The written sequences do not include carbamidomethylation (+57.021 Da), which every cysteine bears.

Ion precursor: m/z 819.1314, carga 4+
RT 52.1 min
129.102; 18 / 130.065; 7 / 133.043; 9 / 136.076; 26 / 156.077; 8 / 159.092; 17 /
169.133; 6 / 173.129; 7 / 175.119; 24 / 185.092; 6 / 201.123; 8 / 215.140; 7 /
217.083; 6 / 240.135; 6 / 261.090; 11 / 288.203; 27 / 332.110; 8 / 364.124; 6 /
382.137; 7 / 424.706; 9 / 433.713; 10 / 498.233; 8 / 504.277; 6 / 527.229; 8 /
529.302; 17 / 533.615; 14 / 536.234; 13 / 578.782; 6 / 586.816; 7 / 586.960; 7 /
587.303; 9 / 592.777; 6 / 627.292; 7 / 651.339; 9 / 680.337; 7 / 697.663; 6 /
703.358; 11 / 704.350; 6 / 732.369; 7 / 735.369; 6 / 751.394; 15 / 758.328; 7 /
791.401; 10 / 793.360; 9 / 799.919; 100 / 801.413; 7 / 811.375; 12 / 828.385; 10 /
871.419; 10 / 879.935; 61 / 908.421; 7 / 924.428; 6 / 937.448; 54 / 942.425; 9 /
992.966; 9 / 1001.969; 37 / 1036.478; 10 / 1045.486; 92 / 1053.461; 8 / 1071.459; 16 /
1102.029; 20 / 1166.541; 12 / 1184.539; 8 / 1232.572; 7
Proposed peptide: EDHKGLMMELSEDCPSIQ(+0.98)DRFHLSEIR
Match confidence: fairly high
Modifications: deamidation on Q18
Chemical formula: C137H217N39O48S3
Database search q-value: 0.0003
Source protein: Gamma-crystallin C (CRYGC, P07315)
Protein's organism: Homo sapiens
Precursor neutral mass: 3272.496 Da
Residues whose order the peaks leave open: E1-H3, K4-L6, S16-I17, R20-L23, S24-E25
Peaks accounted for:
129.102; 18 [?] / 130.065; 7 [?] / 133.043; 9 [imm C(cam)] / 136.076; 26 [?] / 156.077; 8 [?] / 159.092; 17 [?] /
169.133; 6 [?] / 173.129; 7 [internal-LS-CO] / 175.119; 24 [y1] / 185.092; 6 [internal-PS] / 201.123; 8 [internal-LS] / 215.140; 7 [?] /
217.083; 6 [a2] / 240.135; 6 [?] / 261.090; 11 [internal-ME] / 288.203; 27 [y2] / 332.110; 8 [internal-SED] / 364.124; 6 [b3-H2O] /
382.137; 7 [b3] / 424.706; 9 [?] / 433.713; 10 [?] / 498.233; 8 [?] / 504.277; 6 [y4] / 527.229; 8 [b9-H2O^2] /
529.302; 17 [y8^2] / 533.615; 14 [y13^3] / 536.234; 13 [b9^2] / 578.782; 6 [?] / 586.816; 7 [y9^2] / 586.960; 7 [y14^3] /
587.303; 9 [?] / 592.777; 6 [b10^2] / 627.292; 7 [b11-H2O^2] / 651.339; 9 [y10^2] / 680.337; 7 [b6] / 697.663; 6 [?] /
703.358; 11 [?] / 704.350; 6 [?] / 732.369; 7 [?] / 735.369; 6 [?] / 751.394; 15 [y12^2] / 758.328; 7 [b13^2] /
791.401; 10 [y13-NH3^2] / 793.360; 9 [b7-H2O] / 799.919; 100 [y13^2] / 801.413; 7 [?] / 811.375; 12 [b7] / 828.385; 10 [?] /
871.419; 10 [y14-NH3^2] / 879.935; 61 [y14^2] / 908.421; 7 [?] / 924.428; 6 [?] / 937.448; 54 [y15^2] / 942.425; 9 [b8] /
992.966; 9 [y16-H2O^2] / 1001.969; 37 [y16^2] / 1036.478; 10 [y17-H2O^2] / 1045.486; 92 [y17^2] / 1053.461; 8 [b9-H2O] / 1071.459; 16 [b9] /
1102.029; 20 [y18^2] / 1166.541; 12 [y19^2] / 1184.539; 8 [b10] / 1232.572; 7 [?]

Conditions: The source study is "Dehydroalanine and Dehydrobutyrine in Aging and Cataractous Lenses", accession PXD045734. This one is from Homo sapiens. The study quantifies dehydroalanine and dehydrobutyrine modifications on human lens proteins as a function of donor age and age-related nuclear cataract. Lenses from donors of different age groups, with or without cataract, were dissected into regions and fractionated by solubility before label-free proteomics. Sample details: material: lens fiber cells; extract: urea-soluble fraction; lens region: inner nucleus. The sample was digested using trypsin. Instrument used: Q Exactive. Fragmentation used: HCD.